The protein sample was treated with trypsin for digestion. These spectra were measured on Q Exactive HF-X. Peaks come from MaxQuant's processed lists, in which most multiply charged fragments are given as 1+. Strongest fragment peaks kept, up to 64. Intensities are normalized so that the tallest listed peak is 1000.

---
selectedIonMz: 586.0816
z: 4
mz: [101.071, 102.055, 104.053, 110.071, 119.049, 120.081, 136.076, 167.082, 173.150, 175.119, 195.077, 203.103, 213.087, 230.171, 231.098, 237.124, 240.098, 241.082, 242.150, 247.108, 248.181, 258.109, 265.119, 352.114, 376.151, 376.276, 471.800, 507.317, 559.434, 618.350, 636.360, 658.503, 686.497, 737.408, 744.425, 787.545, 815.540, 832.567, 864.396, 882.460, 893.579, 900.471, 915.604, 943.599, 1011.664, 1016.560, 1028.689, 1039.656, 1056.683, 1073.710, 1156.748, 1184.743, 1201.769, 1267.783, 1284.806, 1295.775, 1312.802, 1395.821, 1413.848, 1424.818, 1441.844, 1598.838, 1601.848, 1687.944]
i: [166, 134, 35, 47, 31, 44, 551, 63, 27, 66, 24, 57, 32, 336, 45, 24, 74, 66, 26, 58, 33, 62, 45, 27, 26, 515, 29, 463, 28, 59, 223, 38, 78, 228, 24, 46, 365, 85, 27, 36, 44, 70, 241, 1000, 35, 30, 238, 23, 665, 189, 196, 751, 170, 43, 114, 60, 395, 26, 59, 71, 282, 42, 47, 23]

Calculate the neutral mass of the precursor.
Neutral mass: 2340.297 Da; formula: (m/z − 1.00728) × 4.

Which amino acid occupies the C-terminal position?
K, lysine.

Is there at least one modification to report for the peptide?
Yes, specifically a TMT 6/10/11-plex tag on the N-terminus, a TMT 6/10/11-plex tag on K1 and a TMT 6/10/11-plex tag on K13.

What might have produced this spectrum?
(tmt)-K(tmt)VEQLQQEYTEMK(tmt)
Posterior probability: 99%
Other candidates: none

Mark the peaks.
101.071 [immonium Q] | 102.055 [immonium E] | 104.053 [immonium M] | 136.076 [immonium Y] | 203.103 [TE-CO internal] | 213.087 [TE-H2O internal] | 230.171 [whole tag] | 231.098 [TE internal] | 237.124 [YT-CO internal] | 240.098 [EQ-H2O internal] | 242.150 [QL internal] | 247.108 [YT-H2O internal] | 258.109 [EQ internal] | 265.119 [YT internal] | 376.276 [y1] | 507.317 [y2] | 559.434 [a1] | 618.350 [y3-H2O] | 636.360 [y3] | 658.503 [a2] | 686.497 [b2] | 737.408 [y4] | 787.545 [a3] | 815.540 [b3] | 882.460 [y5-H2O] | 900.471 [y5] | 915.604 [a4] | 943.599 [b4] | 1028.689 [a5] | 1039.656 [b5-NH3] | 1056.683 [b5] | 1156.748 [a6] | 1184.743 [b6] | 1284.806 [a7] | 1295.775 [b7-NH3] | 1312.802 [b7] | 1413.848 [a8] | 1424.818 [b8-NH3] | 1441.844 [b8] | 1687.944 [b10-H2O]

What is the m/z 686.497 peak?
At m/z 686.497 the ion is b2, which denotes the first 2 residues (KV), charge 1+.

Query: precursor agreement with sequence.
Theoretical m/z = 586.0815, thus error = +0.2 ppm.

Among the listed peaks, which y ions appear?
y1, y2, y3, y4 and y5.